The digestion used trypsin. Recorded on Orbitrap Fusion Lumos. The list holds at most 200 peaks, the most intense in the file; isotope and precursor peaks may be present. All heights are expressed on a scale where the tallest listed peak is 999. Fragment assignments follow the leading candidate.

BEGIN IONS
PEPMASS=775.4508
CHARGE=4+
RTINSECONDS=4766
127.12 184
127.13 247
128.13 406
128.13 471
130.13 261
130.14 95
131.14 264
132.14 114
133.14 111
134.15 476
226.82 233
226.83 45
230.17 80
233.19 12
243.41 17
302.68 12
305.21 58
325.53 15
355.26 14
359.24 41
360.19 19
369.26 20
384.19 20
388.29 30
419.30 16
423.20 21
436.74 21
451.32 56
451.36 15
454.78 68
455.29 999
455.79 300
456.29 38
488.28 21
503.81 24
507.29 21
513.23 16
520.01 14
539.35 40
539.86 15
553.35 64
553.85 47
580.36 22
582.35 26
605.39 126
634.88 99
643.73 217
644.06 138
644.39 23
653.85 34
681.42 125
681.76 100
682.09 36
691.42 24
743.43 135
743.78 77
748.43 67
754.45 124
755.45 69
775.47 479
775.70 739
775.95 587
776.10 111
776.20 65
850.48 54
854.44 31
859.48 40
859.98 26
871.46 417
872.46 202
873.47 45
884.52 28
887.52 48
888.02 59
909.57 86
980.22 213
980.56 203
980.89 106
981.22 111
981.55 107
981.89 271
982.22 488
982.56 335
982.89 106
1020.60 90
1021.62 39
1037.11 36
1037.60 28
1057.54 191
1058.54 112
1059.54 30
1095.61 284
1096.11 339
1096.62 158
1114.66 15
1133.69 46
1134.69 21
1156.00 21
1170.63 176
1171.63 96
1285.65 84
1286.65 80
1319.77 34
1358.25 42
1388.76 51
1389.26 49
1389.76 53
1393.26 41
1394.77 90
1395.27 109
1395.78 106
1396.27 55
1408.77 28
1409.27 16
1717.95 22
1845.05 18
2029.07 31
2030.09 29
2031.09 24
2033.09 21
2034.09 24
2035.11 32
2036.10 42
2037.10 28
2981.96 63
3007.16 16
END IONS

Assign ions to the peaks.
reporter 127.12
reporter 127.13
reporter 128.13
reporter 128.13
reporter 130.13
reporter 130.14
reporter 131.14
reporter 132.14
reporter 133.14
reporter 134.15
intact tag 305.21
y3 359.24
internal PVY 360.19
b1^2 369.26
internal PSAQ 384.19
b3^2 455.29
b3^2 iso1 455.79
b3^2 iso2 456.29
y4 488.28
b4^2 503.81
internal PSAQE 513.23
b5^2 553.35
b5^2 iso1 553.85
b8^3 605.39
b6^2 634.88
b9^3 643.73
b9^3 iso1 644.06
b9^3 iso2 644.39
b10^3 681.42
b10^3 iso1 681.76
b10^3 iso2 682.09
b7^2 691.42
y12-18^2 850.48
y8-17 854.44
y12^2 859.48
y12^2 iso1 859.98
y8 871.46
y8 iso1 872.46
y8 iso2 873.47
b3 909.57
internal PVYLK[TMTpro]D 1020.60
b10^2 1021.62
y9 1057.54
y9 iso1 1058.54
y9 iso2 1059.54
y16^2 1095.61
y16^2 iso1 1096.11
y16^2 iso2 1096.62
b11^2 1114.66
y10 1170.63
y10 iso1 1171.63
y11 1285.65
y11 iso1 1286.65
y12 1717.95

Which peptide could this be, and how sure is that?
[TMTpro]-K[TMTpro]GDPVYLK[TMTpro]DIWPSAQEIAR
How sure: 99%

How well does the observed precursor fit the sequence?
Using the theoretical m/z of 775.4509, one obtains an error of -0.2 ppm.

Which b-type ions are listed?
b1, b3, b4, b5, b6, b7, b8, b9, b10 and b11.

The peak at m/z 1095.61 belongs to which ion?
Ion y16^2 is the peak at m/z 1095.61: the last 16 residues (PVYLKDIWPSAQEIAR), charge 2+.

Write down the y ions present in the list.
y3, y4, y8, y9, y10, y11, y12 and y16.